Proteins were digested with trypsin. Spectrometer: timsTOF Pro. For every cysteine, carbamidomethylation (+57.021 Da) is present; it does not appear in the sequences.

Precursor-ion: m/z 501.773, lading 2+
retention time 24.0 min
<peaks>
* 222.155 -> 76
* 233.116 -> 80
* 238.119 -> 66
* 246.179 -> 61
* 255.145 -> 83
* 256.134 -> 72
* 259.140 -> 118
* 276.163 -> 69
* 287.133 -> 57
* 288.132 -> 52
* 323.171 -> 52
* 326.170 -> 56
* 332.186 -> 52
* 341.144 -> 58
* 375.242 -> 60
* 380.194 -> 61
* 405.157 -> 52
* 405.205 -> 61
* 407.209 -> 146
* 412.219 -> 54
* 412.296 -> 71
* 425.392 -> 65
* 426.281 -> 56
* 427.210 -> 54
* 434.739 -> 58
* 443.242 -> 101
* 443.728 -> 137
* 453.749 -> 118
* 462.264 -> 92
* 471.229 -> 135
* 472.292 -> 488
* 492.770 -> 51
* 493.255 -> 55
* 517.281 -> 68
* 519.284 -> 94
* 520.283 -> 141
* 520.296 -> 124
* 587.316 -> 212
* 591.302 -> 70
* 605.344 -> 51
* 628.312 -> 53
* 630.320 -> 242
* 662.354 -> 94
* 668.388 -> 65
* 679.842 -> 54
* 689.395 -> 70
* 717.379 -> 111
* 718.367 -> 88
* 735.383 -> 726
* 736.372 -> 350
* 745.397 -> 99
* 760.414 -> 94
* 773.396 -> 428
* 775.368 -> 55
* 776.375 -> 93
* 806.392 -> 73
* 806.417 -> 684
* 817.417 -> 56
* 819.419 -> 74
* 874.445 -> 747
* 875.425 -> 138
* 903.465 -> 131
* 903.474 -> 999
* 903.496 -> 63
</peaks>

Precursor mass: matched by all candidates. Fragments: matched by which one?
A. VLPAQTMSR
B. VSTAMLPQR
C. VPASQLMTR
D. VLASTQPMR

C fits best. Matched b and y ions stand at 1 for A, 1 for B, 6 for C and 1 for D.

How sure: 99%
Fragment ions: y2-17 259.140 | y2 276.163 | internal ASQ 287.133 | y3 407.209 | y8-18^2 443.242 | y8-17^2 443.728 | parent-18^2 492.770 | parent-17^2 493.255 | y4 520.296 | internal PASQLM 628.312 | y6-18 717.379 | y6-17 718.367 | y6 735.383 | y7 806.417 | y8 903.474
Looks chimeric with: KTWDSLPR, charge 2, m/z 501.77; its peaks: y4 472.292 | y5 587.316 | y6 773.396 | y7 874.445